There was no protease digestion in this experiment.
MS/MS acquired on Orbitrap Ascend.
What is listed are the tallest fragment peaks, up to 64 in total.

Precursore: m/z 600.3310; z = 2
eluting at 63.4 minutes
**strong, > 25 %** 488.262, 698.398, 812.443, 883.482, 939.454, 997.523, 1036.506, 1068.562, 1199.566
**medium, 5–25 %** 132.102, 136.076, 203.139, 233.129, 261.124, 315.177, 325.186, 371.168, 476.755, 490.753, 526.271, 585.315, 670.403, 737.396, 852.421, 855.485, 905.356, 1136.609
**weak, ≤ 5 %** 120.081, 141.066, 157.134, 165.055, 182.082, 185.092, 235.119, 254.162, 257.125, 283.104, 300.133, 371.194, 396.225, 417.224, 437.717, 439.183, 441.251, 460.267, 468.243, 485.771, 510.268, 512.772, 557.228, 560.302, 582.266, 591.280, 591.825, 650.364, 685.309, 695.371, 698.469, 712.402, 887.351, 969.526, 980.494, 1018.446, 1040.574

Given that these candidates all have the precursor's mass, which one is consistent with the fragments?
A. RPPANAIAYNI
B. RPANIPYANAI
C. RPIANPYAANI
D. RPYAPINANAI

RPYAPINANAI, listed as D. Totals of matched b and y ions: 4 for A, 8 for B, 6 for C and 12 for D.

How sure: confident
Annotated peaks:
* 1068.562 = b10
* 883.482 = b8
* 812.443 = b7
* 997.523 = b9
* 698.398 = b6
* 488.262 = b4
* 136.076 = imm Y
* 371.168 = int NANA
* 325.186 = int PIN
* 585.315 = b5
* 855.485 = a8
* 203.139 = y2
* 670.403 = a6
* 526.271 = b10-NH3++
* 490.753 = b9-NH3++
* 261.124 = int PY
* 233.129 = int PY-CO
* 132.102 = y1
* 695.371 = y7-NH3
* 254.162 = b2
* 969.526 = a9
* 980.494 = b9-NH3
* 417.224 = b3
* 460.267 = a4
* 257.125 = int ANA
* 300.133 = int NAN
* 396.225 = int APIN
* 712.402 = y7
* 510.268 = int PINAN
* 371.194 = y4-NH3